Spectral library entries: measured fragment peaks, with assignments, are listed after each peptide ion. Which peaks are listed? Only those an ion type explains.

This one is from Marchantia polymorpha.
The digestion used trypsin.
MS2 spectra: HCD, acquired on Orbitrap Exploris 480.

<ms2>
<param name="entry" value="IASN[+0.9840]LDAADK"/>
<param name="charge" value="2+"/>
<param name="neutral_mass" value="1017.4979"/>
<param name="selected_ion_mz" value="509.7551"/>
<mz>905.421 887.411 834.383 747.350 632.324 519.240 502.215 431.177 415.180 404.213 387.188 373.135 344.146 333.176 300.156 274.103 272.160 262.140 258.108 256.093 244.129 229.118 203.067 187.071 185.128 157.133 147.113 130.086 129.102</mz>
<relInt>67 11 100 17 25 21 15 11 4 37 4 4 5 22 4 11 5 21 5 4 6 7 7 6 54 90 22 17 21</relInt>
<label>"y9" "y9-H2O" "y8" "y7" "y6" "y5" "y5-NH3" "int(SN[+0.9840]LD)" "int(N[+0.9840]LDA)" "y4" "b4" "int(DAAD)" "int(N[+0.9840]LD)" "y3" "int(LDA)" "int(ASN[+0.9840])" "b3" "y2" "int(DAA)" "int(ASN[+0.9840]-H2O)" "y2-H2O" "int(N[+0.9840]L)" "int(SN[+0.9840])" "int(DA)" "b2" "a2" "y1" "y1-NH3" "y1-H2O"</label>
</ms2>
Conf.: 0.99